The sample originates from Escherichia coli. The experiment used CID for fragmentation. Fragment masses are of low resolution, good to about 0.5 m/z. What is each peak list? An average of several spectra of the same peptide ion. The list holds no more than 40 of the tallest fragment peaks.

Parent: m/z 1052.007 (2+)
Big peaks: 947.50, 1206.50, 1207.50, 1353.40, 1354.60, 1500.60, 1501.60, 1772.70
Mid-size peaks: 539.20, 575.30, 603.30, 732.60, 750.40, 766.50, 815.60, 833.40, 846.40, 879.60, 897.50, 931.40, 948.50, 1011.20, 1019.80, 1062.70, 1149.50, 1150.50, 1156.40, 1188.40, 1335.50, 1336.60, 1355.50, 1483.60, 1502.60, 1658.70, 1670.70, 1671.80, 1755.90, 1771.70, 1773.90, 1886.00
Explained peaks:
y8 846.40
y9 947.50
y10 1062.70
y11 1149.50
y12 1206.50
y13 1353.40
y14 1500.60
y16 1670.70
y17 1771.70
b6 603.30
b7 750.40
b8 897.50
b11 1156.40
b16 1658.70
b18 1886.00
y12-H2O 1188.40
y13-H2O 1335.50
y14-NH3 1483.60
b7-H2O 732.60
a6 or y11++ 575.30
y9 13C 948.50
y11 13C 1150.50
y12 13C 1207.50
y13-H2O 13C 1336.60
y13 13C 1354.60
y14 13C 1501.60
y16 13C 1671.80
Candidates:
- M(ox)AITGIFFGSDTGNTENIAK - 0.99
Modifications: oxidation on M1; Elemental formula: C91H143N23O32S; Theoretical neutral mass: 2101.9990 Da; Intensity explained: 81%; Source protein: Flavodoxin 1 (fldA, P61949); Location: 1-20; Protein's organism: Escherichia coli